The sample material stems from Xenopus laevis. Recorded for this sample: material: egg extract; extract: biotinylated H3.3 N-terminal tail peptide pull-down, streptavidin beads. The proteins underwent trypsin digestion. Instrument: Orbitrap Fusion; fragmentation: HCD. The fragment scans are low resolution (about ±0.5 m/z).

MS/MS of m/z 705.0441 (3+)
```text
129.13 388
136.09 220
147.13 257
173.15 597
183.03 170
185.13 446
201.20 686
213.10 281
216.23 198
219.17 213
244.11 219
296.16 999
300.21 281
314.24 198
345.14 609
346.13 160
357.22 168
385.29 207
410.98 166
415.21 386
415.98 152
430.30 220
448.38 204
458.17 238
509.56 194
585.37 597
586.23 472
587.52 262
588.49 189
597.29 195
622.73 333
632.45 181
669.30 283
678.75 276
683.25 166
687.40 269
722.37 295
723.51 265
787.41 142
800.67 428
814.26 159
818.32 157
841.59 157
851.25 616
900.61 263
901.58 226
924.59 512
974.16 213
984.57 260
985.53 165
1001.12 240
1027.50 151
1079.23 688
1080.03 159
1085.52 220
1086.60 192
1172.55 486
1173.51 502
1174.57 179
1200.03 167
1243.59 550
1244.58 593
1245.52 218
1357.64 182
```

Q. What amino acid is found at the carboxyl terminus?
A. Lysine (K)

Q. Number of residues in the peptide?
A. The peptide has 20 residues.

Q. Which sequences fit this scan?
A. LSLVTGGEIASTFDHPELVK (99%)

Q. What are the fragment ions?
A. y1+ at 147.13, y5+ at 585.37, y6+ at 722.37, y8+ at 984.57, y9+ at 1085.52, y10+ at 1172.55, y11+ at 1243.59, y11++ at 622.73, y11+++ at 415.21, y12++ at 678.75, y15++ at 800.67, y16++ at 851.25, y17++ at 900.61, b2+ at 201.20, b3+ at 314.24, y1-H2O+ at 129.13, b2-H2O+ at 183.03, b3-H2O+ at 296.16, b14-H2O++ at 687.40, a2+ at 173.15, a4+ at 385.29, y8+ isotope at 985.53, y9+ isotope at 1086.60